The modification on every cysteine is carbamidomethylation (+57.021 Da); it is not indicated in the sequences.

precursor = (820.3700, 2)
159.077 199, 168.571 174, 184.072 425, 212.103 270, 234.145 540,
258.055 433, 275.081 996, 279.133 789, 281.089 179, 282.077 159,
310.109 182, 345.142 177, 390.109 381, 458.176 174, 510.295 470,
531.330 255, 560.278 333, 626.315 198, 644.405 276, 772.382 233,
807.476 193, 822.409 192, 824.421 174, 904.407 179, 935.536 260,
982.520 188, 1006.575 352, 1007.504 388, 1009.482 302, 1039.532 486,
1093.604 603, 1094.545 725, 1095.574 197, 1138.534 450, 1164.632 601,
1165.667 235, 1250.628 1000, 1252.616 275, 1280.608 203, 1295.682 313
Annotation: 234.145 y2; 258.055 b2-NH3; 275.081 b2; 390.109 b3; 510.295 y4; 772.382 y6; 982.520 y8; 1039.532 y9; 1250.628 y11
Candidate: NCDPNGPLMMYISK
P(correct): 99%
Mods: only the fixed ones
Calculated mass: 1638.7204 Da
Error: +3.1 ppm
Backbone bonds with an ion: 7 of 13
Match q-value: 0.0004

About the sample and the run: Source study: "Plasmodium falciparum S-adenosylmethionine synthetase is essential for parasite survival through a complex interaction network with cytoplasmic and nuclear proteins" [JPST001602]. Peptides were generated by digestion with trypsin. Frag. method: HCD.